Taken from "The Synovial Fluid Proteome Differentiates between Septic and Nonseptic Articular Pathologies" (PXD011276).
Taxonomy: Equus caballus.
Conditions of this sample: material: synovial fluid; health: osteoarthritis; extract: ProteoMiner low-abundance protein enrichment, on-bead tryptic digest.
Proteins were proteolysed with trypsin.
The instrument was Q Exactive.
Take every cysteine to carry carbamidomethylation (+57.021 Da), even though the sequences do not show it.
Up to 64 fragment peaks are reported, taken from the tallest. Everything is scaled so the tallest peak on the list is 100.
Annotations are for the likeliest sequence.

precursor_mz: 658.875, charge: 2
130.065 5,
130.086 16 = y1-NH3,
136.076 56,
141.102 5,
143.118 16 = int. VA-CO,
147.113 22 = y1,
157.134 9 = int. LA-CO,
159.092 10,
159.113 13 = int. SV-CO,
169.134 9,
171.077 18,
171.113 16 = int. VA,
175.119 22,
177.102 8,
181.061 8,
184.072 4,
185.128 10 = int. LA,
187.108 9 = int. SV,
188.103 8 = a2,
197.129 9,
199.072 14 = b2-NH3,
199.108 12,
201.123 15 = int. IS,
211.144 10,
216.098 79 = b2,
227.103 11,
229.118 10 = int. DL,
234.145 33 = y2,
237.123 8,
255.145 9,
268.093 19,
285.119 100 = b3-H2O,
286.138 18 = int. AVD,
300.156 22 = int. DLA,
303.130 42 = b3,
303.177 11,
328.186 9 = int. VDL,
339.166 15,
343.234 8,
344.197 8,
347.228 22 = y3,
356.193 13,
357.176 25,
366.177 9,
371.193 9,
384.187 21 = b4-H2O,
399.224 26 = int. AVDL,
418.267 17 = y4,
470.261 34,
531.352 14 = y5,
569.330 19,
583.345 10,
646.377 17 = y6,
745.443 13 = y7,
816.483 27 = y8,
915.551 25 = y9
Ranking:
  TNSVVAVDLAISK, 0.99
Modified residues: none
Molecular formula: C57H101N15O20
Explained intensity: 63%
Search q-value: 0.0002
From protein: Nidogen-1 (NID1, F6XH19)
Position in protein: 1189-1201
Order taken from the database: T1-N2